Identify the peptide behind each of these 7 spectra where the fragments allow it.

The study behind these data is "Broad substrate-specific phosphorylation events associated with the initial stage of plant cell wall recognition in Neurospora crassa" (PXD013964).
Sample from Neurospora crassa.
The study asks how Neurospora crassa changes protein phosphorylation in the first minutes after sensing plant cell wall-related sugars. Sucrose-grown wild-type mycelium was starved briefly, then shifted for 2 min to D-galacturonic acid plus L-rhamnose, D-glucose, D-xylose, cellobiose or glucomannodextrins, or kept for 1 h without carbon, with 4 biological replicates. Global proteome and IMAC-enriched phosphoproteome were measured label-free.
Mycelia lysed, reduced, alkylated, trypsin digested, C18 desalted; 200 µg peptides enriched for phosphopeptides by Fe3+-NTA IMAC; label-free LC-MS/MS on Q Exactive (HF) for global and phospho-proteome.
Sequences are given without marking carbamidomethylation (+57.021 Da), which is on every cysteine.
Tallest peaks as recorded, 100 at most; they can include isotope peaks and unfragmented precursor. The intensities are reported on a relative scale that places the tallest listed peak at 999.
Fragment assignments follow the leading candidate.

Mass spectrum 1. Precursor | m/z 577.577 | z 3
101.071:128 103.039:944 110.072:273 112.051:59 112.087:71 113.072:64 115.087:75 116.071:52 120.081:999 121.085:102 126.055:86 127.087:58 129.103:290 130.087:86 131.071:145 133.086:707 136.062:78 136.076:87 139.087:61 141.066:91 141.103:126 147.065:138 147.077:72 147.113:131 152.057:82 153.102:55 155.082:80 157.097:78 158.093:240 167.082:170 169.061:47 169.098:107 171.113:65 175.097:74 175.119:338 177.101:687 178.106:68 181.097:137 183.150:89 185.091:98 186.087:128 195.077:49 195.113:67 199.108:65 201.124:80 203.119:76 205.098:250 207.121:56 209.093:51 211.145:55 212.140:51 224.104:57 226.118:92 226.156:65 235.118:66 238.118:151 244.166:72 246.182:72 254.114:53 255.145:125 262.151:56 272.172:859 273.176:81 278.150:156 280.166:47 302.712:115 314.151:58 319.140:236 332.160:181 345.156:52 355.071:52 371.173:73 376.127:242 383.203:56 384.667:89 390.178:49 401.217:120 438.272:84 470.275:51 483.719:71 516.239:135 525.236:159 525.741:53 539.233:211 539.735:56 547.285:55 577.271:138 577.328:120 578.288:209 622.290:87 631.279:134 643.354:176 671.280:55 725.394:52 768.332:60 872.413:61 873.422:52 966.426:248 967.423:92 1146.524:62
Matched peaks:
mz,ion
175.119,y1 +R
272.172,y2 +P
401.217,y3 +E
516.239,y4 +D
768.332,y6 +HD
384.667,y6(2+)
966.426,y8 +PT
483.719,y8(2+)
671.280,y11(2+) +PPT[Phospho]
205.098,b2 +GF
319.140,b3 +N
390.178,b4 +A
158.093,y1-17
255.145,y2-17
383.203,y3-18
525.236,y9-98(2+)
1146.524,y10-98
622.290,y11-98(2+)
177.101,a2
376.127,internal PPT[Phospho]
110.072,immonium H
112.087,immonium R-17
120.081,immonium F
121.085,immonium F 13C
178.106,a2 13C
273.176,y2 13C
525.741,y9-98(2+) 13C
967.423,y8 13C
Ranked matches: {"GFNAPPT[Phospho]PTHDDEPR": "secure"}
Mods: phosphorylation on T7
Monoisotopic mass: 1729.7097 Da
Share of listed intensity explained: 42%
Precursor neutral mass: 1729.709 Da

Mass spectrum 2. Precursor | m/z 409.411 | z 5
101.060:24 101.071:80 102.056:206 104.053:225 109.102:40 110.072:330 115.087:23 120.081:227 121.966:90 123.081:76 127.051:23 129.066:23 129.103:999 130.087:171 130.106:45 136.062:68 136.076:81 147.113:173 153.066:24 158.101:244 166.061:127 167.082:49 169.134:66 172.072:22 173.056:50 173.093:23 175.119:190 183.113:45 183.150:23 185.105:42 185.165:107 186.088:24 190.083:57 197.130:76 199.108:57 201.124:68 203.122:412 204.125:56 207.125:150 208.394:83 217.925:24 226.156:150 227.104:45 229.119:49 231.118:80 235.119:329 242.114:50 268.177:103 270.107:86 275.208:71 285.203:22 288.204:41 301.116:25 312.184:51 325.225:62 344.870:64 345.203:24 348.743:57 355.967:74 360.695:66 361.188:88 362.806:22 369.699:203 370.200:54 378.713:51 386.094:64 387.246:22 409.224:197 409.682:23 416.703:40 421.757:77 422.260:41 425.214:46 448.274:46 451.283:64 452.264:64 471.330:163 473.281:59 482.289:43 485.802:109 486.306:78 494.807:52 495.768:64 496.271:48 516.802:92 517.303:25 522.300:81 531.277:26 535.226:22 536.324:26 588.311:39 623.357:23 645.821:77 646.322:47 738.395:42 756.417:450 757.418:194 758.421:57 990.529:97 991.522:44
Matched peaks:
mz,ion
147.113,y1 +K
275.208,y2 +K
471.330,y4 +PV
348.743,y6(2+) +PK
285.203,b2 +KR
623.357,b6
312.184,b6(2+)
738.395,b7 +D
369.699,b7(2+)
129.103,y1-18
130.087,y1-17
531.277,y9-18(2+)
268.177,b2-17
451.283,b4-18
452.264,b4-17
360.695,b7-18(2+)
361.188,b7-17(2+)
425.214,b8-18(2+)
102.056,immonium E
130.106,y1-18 13C
370.200,b7(2+) 13C
Ranked matches: {"KRPSPGDEPESS[Phospho]PKPVKK": "favoured", "KRPSPGDEPES[Phospho]SPKPVKK": "outside chance"}
Precursor neutral mass: 2042.019 Da

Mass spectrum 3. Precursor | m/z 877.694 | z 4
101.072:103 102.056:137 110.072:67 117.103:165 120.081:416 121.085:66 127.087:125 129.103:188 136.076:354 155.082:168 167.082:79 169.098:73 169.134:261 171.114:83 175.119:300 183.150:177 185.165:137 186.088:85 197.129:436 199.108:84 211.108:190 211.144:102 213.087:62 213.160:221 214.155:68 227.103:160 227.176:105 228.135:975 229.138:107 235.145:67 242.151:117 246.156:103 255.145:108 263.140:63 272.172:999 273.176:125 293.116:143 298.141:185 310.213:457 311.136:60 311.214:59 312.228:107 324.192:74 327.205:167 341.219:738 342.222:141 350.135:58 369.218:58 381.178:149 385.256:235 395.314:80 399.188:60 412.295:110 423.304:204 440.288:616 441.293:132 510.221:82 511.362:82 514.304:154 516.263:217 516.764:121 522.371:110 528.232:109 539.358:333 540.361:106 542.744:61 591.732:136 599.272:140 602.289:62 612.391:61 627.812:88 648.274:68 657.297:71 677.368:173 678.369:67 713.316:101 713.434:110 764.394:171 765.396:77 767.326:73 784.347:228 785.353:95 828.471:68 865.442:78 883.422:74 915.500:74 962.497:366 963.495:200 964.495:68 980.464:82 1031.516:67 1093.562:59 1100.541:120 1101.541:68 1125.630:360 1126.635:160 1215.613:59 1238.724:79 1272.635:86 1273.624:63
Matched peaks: none made
Ranked matches: unassigned
Precursor neutral mass: 3506.747 Da

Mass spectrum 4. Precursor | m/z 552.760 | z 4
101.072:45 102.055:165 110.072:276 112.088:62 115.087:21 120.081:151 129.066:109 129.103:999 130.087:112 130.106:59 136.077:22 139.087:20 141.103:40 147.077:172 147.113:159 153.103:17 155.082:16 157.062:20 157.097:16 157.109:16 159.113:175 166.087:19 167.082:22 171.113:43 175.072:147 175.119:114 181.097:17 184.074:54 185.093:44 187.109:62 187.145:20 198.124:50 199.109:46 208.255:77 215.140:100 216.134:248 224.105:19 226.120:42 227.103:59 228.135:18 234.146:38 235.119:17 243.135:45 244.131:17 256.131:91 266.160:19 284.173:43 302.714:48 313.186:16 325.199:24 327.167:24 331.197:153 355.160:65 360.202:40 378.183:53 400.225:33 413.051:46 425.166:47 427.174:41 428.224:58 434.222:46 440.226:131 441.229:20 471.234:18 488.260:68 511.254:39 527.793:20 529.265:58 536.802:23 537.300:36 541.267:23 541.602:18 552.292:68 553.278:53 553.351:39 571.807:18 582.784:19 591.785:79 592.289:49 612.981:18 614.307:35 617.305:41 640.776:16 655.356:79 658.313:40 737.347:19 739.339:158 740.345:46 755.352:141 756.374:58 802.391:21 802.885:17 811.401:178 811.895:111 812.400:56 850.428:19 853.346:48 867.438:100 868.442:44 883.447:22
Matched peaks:
mz,ion
147.113,y1 +K
234.146,y2 +S
331.197,y3 +P
853.346,y7
427.174,y7(2+)
640.776,y11(2+)
175.072,b2 +SS
614.307,b12(2+)
129.103,y1-18
130.087,y1-17
216.134,y2-18
313.186,y3-18
157.097,y3-18(2+)
400.225,y4-98
529.265,y5-98
658.313,y6-98
755.352,y7-98
378.183,y7-98(2+)
883.447,y8-98
591.785,y11-98(2+)
811.401,y15-98(2+)
157.062,b2-18
256.131,b3-18
147.077,a2
325.199,internal PAR
440.226,internal PARD
102.055,immonium E
112.088,immonium R-17
130.106,y1-18 13C
441.229,internal PARD 13C
592.289,y11-98(2+) 13C
811.895,y15-98(2+) 13C
812.400,y15-98(2+) 13C2
Ranked matches: {"SSVSKPARDPSDKPEES[Phospho]PSK": "secure"}
Mods: phosphorylation on S17
Monoisotopic mass: 2207.0107 Da
Share of listed intensity explained: 52%
Precursor neutral mass: 2207.011 Da

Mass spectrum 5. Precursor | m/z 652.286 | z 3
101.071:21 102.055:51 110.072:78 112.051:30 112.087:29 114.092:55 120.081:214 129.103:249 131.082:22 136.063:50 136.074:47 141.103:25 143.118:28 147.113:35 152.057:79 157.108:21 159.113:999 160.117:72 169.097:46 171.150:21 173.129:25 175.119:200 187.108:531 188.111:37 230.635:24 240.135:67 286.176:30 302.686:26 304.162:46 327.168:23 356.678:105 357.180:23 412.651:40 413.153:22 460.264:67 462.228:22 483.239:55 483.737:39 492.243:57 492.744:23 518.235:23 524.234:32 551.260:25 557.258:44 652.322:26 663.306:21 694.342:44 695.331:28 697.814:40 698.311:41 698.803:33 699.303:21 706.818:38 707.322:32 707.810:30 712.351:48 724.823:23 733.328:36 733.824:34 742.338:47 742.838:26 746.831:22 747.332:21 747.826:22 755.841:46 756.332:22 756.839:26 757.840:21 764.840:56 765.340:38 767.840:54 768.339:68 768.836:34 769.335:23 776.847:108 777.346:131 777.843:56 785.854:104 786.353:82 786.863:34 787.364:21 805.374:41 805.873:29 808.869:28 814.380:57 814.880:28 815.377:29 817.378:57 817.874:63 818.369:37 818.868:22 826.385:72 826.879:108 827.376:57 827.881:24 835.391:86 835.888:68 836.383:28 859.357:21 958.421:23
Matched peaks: none made
Ranked matches: unidentified
Precursor neutral mass: 1953.836 Da

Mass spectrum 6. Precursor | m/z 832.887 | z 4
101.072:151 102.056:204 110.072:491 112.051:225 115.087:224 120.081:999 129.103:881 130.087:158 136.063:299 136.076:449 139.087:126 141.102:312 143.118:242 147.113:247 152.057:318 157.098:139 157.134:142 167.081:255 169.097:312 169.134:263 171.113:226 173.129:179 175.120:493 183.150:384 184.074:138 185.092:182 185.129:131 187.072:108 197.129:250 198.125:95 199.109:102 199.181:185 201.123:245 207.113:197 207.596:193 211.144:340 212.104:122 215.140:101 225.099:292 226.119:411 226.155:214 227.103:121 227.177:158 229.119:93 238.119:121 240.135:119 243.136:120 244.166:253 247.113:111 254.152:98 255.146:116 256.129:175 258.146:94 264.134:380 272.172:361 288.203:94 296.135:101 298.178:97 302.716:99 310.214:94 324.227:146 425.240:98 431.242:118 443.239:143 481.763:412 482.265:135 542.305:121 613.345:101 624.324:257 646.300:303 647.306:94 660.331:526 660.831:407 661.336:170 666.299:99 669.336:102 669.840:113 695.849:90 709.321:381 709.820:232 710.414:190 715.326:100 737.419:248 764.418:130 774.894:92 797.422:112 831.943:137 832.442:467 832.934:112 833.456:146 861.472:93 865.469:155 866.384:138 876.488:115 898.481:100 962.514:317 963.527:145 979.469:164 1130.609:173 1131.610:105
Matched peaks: none made
Ranked matches: unknown
Precursor neutral mass: 3327.519 Da

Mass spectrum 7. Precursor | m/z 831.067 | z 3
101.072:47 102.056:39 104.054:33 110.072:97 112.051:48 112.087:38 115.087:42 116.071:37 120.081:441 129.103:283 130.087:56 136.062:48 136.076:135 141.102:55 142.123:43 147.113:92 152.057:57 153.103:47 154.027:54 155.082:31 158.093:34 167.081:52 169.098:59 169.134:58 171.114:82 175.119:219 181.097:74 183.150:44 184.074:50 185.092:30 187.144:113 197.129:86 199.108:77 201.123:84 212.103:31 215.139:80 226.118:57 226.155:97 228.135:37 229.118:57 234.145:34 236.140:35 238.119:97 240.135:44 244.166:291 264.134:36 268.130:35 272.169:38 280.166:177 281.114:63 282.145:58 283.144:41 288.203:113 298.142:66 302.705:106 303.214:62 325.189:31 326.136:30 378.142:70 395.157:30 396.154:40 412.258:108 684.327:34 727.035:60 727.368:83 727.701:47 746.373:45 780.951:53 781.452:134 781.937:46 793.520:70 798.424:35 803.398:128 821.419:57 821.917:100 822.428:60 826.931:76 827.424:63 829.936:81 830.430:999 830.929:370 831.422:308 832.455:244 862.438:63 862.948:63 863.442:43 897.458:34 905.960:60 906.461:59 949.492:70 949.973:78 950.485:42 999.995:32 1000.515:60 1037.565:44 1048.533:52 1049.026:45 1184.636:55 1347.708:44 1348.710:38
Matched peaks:
mz,ion
147.113,y1 +K
244.166,y2 +P
412.258,y4 +PA
793.520,y7 +RPK
1037.565,y9 +ED
1184.636,y10 +F
1347.708,y11 +Y
798.424,y13(2+) +TF
826.931,y14(2+) +G
862.438,y15(2+) +A
905.960,y16(2+) +S
949.492,y17(2+) +S
999.995,y18(2+) +T
1048.533,y19(2+) +P
215.139,b2 +IT
396.154,b3 +T[Phospho]
129.103,y1-18
130.087,y1-17
226.155,y2-18
897.458,y16-17(2+)
197.129,b2-18
378.142,b3-18
187.144,a2
102.056,immonium E
112.087,immonium R-17
120.081,immonium F
136.076,immonium Y
827.424,y14(2+) 13C
862.948,y15(2+) 13C
863.442,y15(2+) 13C2
906.461,y16(2+) 13C
1049.026,y19(2+) 13C
1348.710,y11 13C
Ranked matches: {"ITT[Phospho]PTSSAGTFYFEDRPKPAPK": "probable", "IT[Phospho]TPTSSAGTFYFEDRPKPAPK": "outside chance"}
Mods: phosphorylation on T3
Monoisotopic mass: 2490.1832 Da
Share of listed intensity explained: 33%
Precursor neutral mass: 2490.179 Da